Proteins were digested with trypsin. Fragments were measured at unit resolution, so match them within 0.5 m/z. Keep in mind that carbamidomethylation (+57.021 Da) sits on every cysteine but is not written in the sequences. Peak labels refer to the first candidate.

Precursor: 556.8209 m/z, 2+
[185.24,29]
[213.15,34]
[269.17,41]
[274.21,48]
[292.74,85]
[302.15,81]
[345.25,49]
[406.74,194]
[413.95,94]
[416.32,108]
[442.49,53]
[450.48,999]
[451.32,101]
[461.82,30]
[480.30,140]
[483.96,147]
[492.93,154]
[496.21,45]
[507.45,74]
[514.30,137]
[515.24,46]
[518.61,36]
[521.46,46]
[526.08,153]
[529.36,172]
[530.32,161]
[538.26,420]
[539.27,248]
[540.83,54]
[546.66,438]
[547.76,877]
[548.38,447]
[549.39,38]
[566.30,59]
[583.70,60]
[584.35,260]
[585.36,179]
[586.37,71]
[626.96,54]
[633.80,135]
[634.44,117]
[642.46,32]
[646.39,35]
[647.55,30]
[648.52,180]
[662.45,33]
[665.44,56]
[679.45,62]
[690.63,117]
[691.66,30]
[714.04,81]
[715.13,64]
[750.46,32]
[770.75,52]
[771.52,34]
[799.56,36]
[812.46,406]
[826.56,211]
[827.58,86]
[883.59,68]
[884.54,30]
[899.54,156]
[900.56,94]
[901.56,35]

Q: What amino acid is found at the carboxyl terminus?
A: Arginine [R].

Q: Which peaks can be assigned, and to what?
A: 269.17 (b4-H2O), 274.21 (y2), 345.25 (y3), 413.95 (y8^2), 416.32 (y4), 442.49 (y9^2), 492.93 (y10^2), 521.46 (y11^2), 529.36 (y5), 547.76 (p-H2O^2), 566.30 (b7-H2O), 584.35 (b7), 642.46 (y6), 679.45 (b8-H2O), 750.46 (b9-H2O), 826.56 (y8), 827.58 (y8 13C), 883.59 (y9), 884.54 (y9 13C)

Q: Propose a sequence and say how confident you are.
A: AGTGPSLLAAVR [secure]